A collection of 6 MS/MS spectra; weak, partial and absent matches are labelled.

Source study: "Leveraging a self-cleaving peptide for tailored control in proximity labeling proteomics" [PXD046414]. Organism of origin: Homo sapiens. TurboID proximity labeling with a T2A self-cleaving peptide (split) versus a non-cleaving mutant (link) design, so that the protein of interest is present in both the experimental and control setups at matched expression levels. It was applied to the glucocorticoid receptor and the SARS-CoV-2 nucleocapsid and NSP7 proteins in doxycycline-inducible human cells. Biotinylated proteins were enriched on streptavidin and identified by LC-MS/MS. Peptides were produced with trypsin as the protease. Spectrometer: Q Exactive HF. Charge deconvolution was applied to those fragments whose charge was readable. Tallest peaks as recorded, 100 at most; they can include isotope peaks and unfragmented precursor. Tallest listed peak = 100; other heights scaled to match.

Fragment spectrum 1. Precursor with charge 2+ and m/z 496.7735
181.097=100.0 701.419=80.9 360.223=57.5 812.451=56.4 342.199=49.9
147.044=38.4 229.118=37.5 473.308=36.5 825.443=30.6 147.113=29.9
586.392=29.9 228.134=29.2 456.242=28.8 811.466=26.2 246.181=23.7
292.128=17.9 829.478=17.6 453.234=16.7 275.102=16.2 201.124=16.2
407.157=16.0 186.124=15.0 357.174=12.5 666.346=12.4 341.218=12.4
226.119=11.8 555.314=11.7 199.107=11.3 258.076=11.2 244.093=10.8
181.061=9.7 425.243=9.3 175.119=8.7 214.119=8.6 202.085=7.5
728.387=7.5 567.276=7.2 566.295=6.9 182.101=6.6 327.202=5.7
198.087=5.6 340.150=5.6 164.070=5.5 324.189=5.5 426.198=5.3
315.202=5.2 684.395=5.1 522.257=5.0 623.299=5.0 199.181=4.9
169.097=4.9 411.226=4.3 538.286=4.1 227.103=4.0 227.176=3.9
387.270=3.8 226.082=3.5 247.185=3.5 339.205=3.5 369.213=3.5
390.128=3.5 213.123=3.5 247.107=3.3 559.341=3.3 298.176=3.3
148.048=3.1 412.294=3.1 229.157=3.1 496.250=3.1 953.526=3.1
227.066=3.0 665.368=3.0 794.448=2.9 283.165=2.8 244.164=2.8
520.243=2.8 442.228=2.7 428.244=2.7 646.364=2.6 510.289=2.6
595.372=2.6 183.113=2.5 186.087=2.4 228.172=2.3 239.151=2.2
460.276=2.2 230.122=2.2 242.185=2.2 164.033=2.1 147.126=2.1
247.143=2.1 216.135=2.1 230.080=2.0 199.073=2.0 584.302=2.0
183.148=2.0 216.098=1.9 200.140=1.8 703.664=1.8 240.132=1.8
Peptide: YQDLLNVK
Confidence: 0.99
Formula: C45H73N11O14
Order taken from the database: none
Peak annotations:
| m/z | ion |
|---|---|
| 147.113 | y1 |
| 228.172 | y2-H2O |
| 229.157 | y2-NH3 |
| 246.181 | y2 |
| 247.185 | y2 13C |
| 275.102 | b2-NH3 |
| 292.128 | b2 |
| 327.202 | int(LNV) |
| 341.218 | int(LLN) |
| 357.174 | int(QDL) |
| 360.223 | y3 |
| 390.128 | b3-NH3 |
| 407.157 | b3 |
| 456.242 | int(DLLN) |
| 473.308 | y4 |
| 520.243 | b4 |
| 586.392 | y5 |
| 684.395 | y6-NH3 |
| 701.419 | y6 |
| 811.466 | y7-H2O |
| 812.451 | y7-NH3 |
| 829.478 | y7 |

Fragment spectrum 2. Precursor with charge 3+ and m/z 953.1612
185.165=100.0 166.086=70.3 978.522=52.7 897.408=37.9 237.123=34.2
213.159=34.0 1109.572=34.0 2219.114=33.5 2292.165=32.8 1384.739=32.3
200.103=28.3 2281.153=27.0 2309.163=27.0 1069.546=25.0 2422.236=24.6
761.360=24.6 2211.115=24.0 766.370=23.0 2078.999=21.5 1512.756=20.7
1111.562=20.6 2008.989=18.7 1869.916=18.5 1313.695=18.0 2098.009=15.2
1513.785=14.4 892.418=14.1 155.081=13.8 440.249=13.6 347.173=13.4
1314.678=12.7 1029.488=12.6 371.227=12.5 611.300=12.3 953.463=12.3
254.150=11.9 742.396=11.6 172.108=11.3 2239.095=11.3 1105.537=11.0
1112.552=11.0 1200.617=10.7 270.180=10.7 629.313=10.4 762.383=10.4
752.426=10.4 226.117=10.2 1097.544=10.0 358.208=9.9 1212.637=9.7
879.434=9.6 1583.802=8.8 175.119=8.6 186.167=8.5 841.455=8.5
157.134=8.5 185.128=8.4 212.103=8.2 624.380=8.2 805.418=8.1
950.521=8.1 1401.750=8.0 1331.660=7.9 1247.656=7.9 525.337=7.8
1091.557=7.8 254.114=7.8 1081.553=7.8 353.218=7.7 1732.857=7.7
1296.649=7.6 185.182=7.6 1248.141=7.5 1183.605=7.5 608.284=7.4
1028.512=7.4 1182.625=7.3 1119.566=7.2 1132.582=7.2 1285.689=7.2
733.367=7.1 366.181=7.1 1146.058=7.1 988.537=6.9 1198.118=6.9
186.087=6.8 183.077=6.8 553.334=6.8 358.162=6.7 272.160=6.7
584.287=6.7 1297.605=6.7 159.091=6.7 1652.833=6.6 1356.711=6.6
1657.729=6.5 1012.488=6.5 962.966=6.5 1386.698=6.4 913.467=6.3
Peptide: VIGTLEEVHMPQNGINHPGITALAQAF
Confidence: 0.99
Formula: C127H201N35O38S
Order taken from the database: V1-I2, L5-E7, P11-N16, P18-T21, A24-Q25
Peak annotations:
| m/z | ion |
|---|---|
| 166.086 | y1 |
| 185.165 | a2 |
| 186.167 | a2 13C |
| 213.159 | b2 |
| 237.123 | y2 |
| 254.150 | int(IGT-H2O) |
| 270.180 | b3 |
| 272.160 | int(IGT) |
| 347.173 | y3-H2O |
| 353.218 | b4-H2O |
| 358.162 | int(EEV) |
| 371.227 | b4 |
| 440.249 | int(PGITA) |
| 553.334 | int(PGITAL) |
| 742.396 | b7 |
| 841.455 | b8 |
| 950.521 | a9 |
| 978.522 | b9 |
| 988.537 | y10 |
| 1091.557 | b10-H2O |
| 1109.572 | b10 |
| 1119.566 | b21²⁺ |
| 1732.857 | b16 |
| 1869.916 | b17 |
| 2281.153 | a22 |
| 2309.163 | b22 |
| 2422.236 | b23 |

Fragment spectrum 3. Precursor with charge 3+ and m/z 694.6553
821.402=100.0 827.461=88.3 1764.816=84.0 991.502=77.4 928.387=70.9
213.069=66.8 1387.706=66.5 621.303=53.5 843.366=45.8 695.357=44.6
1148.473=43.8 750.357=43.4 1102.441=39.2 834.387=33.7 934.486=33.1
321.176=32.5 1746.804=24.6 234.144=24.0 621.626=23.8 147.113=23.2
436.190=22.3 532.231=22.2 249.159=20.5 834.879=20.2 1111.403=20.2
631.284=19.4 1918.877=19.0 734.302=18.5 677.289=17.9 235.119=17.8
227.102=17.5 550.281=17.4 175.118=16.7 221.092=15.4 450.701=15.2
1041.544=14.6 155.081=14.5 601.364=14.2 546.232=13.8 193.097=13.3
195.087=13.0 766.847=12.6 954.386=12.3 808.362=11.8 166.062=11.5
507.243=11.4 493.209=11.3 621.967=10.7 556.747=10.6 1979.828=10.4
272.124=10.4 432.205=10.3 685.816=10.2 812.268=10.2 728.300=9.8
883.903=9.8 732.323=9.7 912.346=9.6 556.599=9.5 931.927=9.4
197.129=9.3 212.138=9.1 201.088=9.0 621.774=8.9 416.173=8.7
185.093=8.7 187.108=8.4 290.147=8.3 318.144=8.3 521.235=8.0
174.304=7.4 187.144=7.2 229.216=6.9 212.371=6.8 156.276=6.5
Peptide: YGPPHETDGHGLAEATQSSK
Confidence: 0.99
Formula: C88H132N26O33
Order taken from the database: H5-G9, E14-A15, T16-Q17
Peak annotations:
| m/z | ion |
|---|---|
| 147.113 | y1 |
| 155.081 | int(GP) |
| 193.097 | a2 |
| 195.087 | int(GH) |
| 201.088 | int(AE) |
| 221.092 | b2 |
| 234.144 | y2 |
| 235.119 | int(PH) |
| 272.124 | int(AEA) |
| 290.147 | a3 |
| 318.144 | b3 |
| 321.176 | y3 |
| 432.205 | y4-NH3 |
| 546.232 | b10²⁺ |
| 550.281 | y5 |
| 631.284 | b12²⁺ |
| 677.289 | int(PPHETD) |
| 750.357 | y7 |
| 766.847 | b15²⁺ |
| 808.362 | b16-H2O²⁺ |
| 821.402 | y8 |
| 834.387 | y16²⁺ |
| 934.486 | y9 |
| 954.386 | b9 |
| 991.502 | y10 |
| 1148.473 | b11 |
| 1746.804 | y17-H2O |
| 1764.816 | y17 |
| 1918.877 | y19 |

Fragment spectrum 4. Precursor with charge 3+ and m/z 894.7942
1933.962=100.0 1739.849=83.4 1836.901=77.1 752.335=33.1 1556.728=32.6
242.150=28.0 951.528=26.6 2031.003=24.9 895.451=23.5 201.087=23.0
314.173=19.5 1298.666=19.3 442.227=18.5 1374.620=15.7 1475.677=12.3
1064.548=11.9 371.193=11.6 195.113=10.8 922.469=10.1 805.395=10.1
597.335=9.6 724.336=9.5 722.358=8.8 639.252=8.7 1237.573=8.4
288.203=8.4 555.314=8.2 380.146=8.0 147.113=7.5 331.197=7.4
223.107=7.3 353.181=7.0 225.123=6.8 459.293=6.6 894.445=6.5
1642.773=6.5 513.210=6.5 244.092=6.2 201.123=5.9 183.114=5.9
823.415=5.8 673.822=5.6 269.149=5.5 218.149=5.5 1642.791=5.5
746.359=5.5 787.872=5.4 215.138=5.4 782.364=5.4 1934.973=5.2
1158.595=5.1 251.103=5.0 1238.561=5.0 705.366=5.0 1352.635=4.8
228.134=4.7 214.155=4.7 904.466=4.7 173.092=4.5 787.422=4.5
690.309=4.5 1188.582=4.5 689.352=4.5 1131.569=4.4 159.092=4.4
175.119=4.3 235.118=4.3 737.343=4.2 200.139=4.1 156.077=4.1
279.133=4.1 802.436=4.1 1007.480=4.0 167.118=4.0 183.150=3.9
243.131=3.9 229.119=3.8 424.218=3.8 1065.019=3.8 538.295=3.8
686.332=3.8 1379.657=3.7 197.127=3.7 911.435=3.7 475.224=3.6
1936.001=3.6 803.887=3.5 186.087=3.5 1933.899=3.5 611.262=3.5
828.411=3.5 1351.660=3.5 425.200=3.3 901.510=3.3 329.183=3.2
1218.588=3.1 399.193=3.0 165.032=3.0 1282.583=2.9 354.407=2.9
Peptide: AELQLPPPPPPGHYGAW[+15.9949]AAQELQAK
Confidence: 0.70
Peak annotations:
| m/z | ion |
|---|---|
| 147.113 | y1 |
| 159.092 | immonium W |
| 167.118 | int(PP-CO) |
| 173.092 | a2 |
| 195.113 | int(PP) |
| 200.139 | y2-H2O |
| 201.087 | b2 |
| 201.123 | y2-NH3 |
| 214.155 | int(LQ-CO) |
| 215.138 | int(EL-CO) |
| 218.149 | y2 |
| 225.123 | int(EL-H2O) |
| 242.150 | int(LQ) |
| 243.131 | int(EL) |
| 314.173 | b3 |
| 329.183 | y3-NH3 |
| 353.181 | int(ELQ-H2O) |
| 371.193 | int(ELQ) |
| 424.218 | b4-H2O |
| 425.200 | b4-NH3 |
| 442.227 | b4 |
| 459.293 | y4 |
| 538.295 | b5-NH3 |
| 555.314 | b5 |
| 787.422 | y7 |
| 1007.480 | y19-NH3²⁺ |
| 1064.548 | y20²⁺ |
| 1131.569 | y10 |
| 1188.582 | y11 |
| 1351.660 | y12 |
| 1642.791 | y15 |
| 1739.849 | y16 |
| 1836.901 | y17 |
| 1933.962 | y18 |
| 1934.973 | y18 13C |
| 2031.003 | y19 |

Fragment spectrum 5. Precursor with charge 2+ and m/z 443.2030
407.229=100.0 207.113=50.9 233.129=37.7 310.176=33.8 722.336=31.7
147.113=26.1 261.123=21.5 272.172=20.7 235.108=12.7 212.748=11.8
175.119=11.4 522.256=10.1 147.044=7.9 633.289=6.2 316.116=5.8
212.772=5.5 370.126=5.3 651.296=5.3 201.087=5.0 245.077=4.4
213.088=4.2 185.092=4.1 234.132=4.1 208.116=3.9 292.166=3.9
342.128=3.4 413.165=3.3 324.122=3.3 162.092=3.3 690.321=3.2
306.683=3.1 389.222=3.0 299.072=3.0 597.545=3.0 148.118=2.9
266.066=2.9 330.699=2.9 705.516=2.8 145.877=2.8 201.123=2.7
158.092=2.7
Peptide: YAEDPYK
Confidence: 0.99
Formula: C41H56N8O14
Order taken from the database: none
Peak annotations:
| m/z | ion |
|---|---|
| 147.113 | y1 |
| 148.118 | y1 13C |
| 185.092 | int(DP-CO) |
| 201.087 | int(AE) |
| 207.113 | a2 |
| 208.116 | a2 13C |
| 213.088 | int(DP) |
| 233.129 | int(PY-CO) |
| 234.132 | int(PY-CO) 13C |
| 235.108 | b2 |
| 245.077 | int(ED) |
| 261.123 | int(PY) |
| 292.166 | y2-H2O |
| 310.176 | y2 |
| 316.116 | int(AED) |
| 324.122 | int(EDP-H2O) |
| 342.128 | int(EDP) |
| 407.229 | y3 |
| 413.165 | int(AEDP) |
| 522.256 | y4 |
| 633.289 | y5-H2O |
| 651.296 | y5 |
| 722.336 | y6 |

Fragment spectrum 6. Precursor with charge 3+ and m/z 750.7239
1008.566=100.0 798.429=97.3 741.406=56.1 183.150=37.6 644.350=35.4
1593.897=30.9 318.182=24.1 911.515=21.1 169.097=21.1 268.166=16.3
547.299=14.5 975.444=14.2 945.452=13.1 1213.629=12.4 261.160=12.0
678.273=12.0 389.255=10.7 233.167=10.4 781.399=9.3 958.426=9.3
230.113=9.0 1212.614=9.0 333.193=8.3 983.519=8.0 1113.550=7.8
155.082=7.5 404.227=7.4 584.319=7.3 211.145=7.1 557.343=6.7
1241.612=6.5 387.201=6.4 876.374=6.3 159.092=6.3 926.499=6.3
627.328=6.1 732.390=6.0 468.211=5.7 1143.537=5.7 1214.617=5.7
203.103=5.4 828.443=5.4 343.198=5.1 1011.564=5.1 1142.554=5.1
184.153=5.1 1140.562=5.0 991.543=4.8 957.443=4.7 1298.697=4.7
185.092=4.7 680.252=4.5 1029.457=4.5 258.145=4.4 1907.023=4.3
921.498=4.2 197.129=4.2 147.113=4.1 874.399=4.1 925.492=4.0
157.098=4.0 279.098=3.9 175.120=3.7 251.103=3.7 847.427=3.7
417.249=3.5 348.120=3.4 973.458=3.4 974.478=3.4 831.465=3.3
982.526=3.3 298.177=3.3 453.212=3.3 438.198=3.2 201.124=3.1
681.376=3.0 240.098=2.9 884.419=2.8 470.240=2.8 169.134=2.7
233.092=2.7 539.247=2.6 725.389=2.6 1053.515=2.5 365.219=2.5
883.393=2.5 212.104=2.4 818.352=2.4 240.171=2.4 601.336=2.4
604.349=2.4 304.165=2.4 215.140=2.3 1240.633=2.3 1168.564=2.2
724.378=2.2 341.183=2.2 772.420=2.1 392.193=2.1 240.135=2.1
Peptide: ASPSPTDPVVPAVPIGPPPAGFR with an aluminium ion in place of three protons (+23.958 Da) (unlocalised)
Confidence: 0.90
Peak annotations:
| m/z | ion |
|---|---|
| 155.082 | int(GP) |
| 157.098 | int(SP-CO) |
| 169.097 | int(PA) |
| 169.134 | int(PV-CO) |
| 175.120 | y1 |
| 183.150 | int(PI-CO) |
| 184.153 | int(PI-CO) 13C |
| 185.092 | int(SP) |
| 197.129 | int(PV) |
| 211.145 | int(PI) |
| 268.166 | int(VPA) |
| 365.219 | int(PAVP) |
| 470.240 | int(PPAGF) |
| 547.299 | y5 |
| 627.328 | y6-NH3 |
| 644.350 | y6 |
| 680.252 | b7 |
| 724.378 | y7-NH3 |
| 741.406 | y7 |
| 781.399 | y8-NH3 |
| 798.429 | y8 |
| 876.374 | b9 |
| 911.515 | y9 |
| 957.443 | b10-H2O |
| 975.444 | b10 |
| 991.543 | y10-NH3 |
| 1008.566 | y10 |
| 1143.537 | b12 |